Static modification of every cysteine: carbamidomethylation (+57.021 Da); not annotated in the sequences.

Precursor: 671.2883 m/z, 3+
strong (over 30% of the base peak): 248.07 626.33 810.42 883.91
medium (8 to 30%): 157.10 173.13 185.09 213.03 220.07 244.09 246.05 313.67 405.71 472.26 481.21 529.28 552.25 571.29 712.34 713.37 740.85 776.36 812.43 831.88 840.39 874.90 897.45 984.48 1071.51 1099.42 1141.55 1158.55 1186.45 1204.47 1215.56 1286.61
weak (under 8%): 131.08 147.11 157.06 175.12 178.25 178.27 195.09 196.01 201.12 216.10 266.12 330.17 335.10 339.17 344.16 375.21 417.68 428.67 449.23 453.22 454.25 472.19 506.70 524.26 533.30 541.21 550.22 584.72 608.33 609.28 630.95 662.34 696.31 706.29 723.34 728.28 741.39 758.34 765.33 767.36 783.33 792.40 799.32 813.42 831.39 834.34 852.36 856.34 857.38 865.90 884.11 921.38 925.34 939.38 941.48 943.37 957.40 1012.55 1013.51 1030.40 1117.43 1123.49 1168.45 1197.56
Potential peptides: no reliable match
Precursor neutral mass: 2010.843 Da

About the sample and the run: Sample organism: Mus musculus. Protease used: trypsin. Run on Orbitrap Fusion Lumos, fragmented with HCD.